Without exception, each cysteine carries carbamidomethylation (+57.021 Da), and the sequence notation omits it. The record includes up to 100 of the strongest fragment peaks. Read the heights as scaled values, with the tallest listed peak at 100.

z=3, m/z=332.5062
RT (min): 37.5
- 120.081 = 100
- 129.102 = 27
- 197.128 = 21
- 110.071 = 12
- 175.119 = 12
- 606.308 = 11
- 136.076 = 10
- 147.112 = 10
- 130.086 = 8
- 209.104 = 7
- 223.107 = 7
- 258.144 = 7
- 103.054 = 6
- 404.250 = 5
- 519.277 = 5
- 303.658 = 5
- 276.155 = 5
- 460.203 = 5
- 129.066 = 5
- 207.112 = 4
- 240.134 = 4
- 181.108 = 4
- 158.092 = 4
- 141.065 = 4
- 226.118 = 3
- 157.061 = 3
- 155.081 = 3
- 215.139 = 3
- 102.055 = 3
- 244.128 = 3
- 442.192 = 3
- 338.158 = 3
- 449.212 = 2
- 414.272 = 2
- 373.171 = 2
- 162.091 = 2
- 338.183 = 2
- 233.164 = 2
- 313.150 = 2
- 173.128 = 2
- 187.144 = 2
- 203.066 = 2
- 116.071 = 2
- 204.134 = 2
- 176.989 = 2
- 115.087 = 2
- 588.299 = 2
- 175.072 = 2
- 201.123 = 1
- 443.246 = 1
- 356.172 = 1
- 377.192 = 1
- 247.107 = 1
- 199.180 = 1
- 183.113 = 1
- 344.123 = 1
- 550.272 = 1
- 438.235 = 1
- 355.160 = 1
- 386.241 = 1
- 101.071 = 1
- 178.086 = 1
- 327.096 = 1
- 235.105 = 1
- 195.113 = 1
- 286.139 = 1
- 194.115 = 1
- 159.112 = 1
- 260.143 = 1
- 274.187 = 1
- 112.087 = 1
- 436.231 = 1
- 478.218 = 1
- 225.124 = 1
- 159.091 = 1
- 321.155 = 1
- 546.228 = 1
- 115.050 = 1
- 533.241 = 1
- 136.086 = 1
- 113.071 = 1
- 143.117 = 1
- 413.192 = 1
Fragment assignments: 102.055 (a1), 120.081 (imm. F), 129.102 (y1-H2O), 130.086 (y1-NH3), 147.112 (y1), 175.072 (int SD-CO), 194.115 (y3-NH3++), 203.066 (int SD), 207.112 (int FS-CO), 215.139 (a2), 225.124 (b2-H2O), 235.105 (int FS), 244.128 (int DK), 258.144 (y2-H2O), 260.143 (y4++), 276.155 (y2), 303.658 (y5++), 355.160 (int DKE-H2O), 373.171 (int DKE), 377.192 (y6++), 386.241 (y3-H2O), 404.250 (y3), 460.203 (int SDKE), 519.277 (y4), 588.299 (y5-H2O), 606.308 (y5)
Best match: ELFSDKEK [low, 50%]; alternatively EIFSDKEK [low, 50%]
Observed mass: 994.497 Da

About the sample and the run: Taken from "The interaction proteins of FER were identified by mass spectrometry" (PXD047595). The sample derives from Arabidopsis thaliana. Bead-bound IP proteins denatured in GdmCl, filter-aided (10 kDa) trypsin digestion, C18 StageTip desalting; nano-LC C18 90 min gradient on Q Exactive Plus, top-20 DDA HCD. For digestion, trypsin was used. Run on Q Exactive Plus, fragmented with HCD.